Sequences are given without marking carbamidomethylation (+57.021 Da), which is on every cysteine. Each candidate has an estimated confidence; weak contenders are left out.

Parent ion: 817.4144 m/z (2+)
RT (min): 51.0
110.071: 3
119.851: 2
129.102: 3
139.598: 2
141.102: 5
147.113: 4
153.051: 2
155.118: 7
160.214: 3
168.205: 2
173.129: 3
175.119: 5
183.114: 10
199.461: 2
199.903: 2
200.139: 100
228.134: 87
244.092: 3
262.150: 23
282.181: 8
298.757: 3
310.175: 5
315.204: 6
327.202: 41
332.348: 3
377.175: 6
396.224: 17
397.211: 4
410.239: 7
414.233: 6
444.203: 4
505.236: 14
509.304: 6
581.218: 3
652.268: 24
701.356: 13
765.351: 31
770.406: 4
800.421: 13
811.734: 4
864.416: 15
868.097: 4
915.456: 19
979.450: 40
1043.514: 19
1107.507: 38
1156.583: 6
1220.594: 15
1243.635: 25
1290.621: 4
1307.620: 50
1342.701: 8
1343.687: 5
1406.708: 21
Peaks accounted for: y1 (175.119); y2 (262.150); y3 (377.175); y4 (505.236); y5 (652.268); y6 (765.351); y7 (864.416); y8 (979.450); y9 (1107.507); y10 (1220.594); y11 (1307.620); y12 (1406.708); b2 (228.134); b3 (327.202); b4 (414.233); b7 (770.406); y6-64 (701.356); y7-64 (800.421); y8-64 (915.456); y9-64 (1043.514); y12-64 (1342.701); b3-17 (310.175); b4-18 (396.224); b4-17 (397.211); b5-18 (509.304); a2 (200.139); internal QD (244.092)
Assignment: NIVSLQDVLM[Oxidation]QDSR (99%)
Error: +0.1 ppm
Intensity explained: 82%
Bond coverage: 12 of 13
Protein match: Cyclin-dependent kinase 1 (CDK1, P06493)
Observed mass: 1632.814 Da

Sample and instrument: The biological source of the sample is Homo sapiens. Fragmentation mode: HCD.